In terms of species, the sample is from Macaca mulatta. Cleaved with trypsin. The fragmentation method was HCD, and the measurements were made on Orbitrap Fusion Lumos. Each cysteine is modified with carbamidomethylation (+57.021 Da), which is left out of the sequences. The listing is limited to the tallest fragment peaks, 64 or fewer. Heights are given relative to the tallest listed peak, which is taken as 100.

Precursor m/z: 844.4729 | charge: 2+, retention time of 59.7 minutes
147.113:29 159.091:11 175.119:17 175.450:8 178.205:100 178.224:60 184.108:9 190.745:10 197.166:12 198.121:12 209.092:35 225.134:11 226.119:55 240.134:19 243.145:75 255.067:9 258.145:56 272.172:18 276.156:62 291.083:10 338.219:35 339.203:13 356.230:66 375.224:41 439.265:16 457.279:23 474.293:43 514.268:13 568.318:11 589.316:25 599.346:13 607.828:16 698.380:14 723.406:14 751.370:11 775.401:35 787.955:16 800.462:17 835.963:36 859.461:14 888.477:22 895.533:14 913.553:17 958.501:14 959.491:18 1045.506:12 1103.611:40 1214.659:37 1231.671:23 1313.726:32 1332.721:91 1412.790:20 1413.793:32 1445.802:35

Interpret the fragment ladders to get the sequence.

The neutral mass is 1686.931 Da for the 2+ precursor at m/z 844.4729.

y ladder (C-terminus first), start = water + proton (19.018):
y1 147.113: +128.095 = K
y2 276.156: +129.043 = E
y3 375.224: +99.068 = V
y4 474.293: +99.069 = V
y5 589.316: +115.023 = D
y6 775.401: +186.085 = W
y7 888.477: +113.076 = L/I
y9 1103.611: +215.134 = a gap that may be K + S (this step gives no order)
y10 1231.671: +128.060 = Q
y11 1332.721: +101.050 = T
y12 1445.802: +113.081 = L/I
Interval from the last y ion to the full peptide (MH+): 242.14 = a gap that may be E + L/I, or K + N (this step gives no order)

Start at 1.007 (a proton) and follow the b series from the N-terminus:
b2 243.145: +242.138 = a gap that may be E + L/I, or K + N (this step gives no order)
b3 356.230: +113.085 = L/I
b4 457.279: +101.049 = T
b? 800.462: +343.183 = a gap, left open
b? 913.553: +113.091 = L/I
b? 1214.659: +301.106 = a gap that may be D + W (this step gives no order)
b? 1313.726: +99.067 = V
b? 1412.790: +99.064 = V
Interval from the last b ion to the full peptide (MH+ less H2O): 257.14 = a gap that may be E + K, or R + T (this step gives no order)

That gives <gap 242.138>LTQ<gap 215.134>LWDVVEK; these steps do not settle the rest. L is written for L/I.

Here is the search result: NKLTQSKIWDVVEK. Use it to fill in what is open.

NK accounts for the 242.138 gap (calc. 242.138).
SK accounts for the 215.134 gap (calc. 215.127).
Its calculated mass is 1686.930 Da, and the precursor gives 1686.931.

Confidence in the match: very high, 99%
Interpreted peaks: 147.11 = y1 | 159.09 = immonium W | 225.13 = b2-H2O | 226.12 = b2-NH3 | 243.15 = b2 | 258.15 = y2-H2O | 276.16 = y2 | 338.22 = b3-H2O | 339.20 = b3-NH3 | 356.23 = b3 | 375.22 = y3 | 439.27 = b4-H2O | 457.28 = b4 | 474.29 = y4 | 514.27 = internal IWDV | 589.32 = y5 | 607.83 = b10 2+ | 698.38 = b12-NH3 2+ | 723.41 = y12 2+ | 775.40 = y6 | 800.46 = b7 | 835.96 = prec-NH3 2+ | 888.48 = y7 | 895.53 = b8-H2O | 913.55 = b8 | 1103.61 = y9 | 1214.66 = b10 | 1231.67 = y10 | 1313.73 = b11 | 1332.72 = y11 | 1412.79 = b12 | 1413.79 = b12 isotope | 1445.80 = y12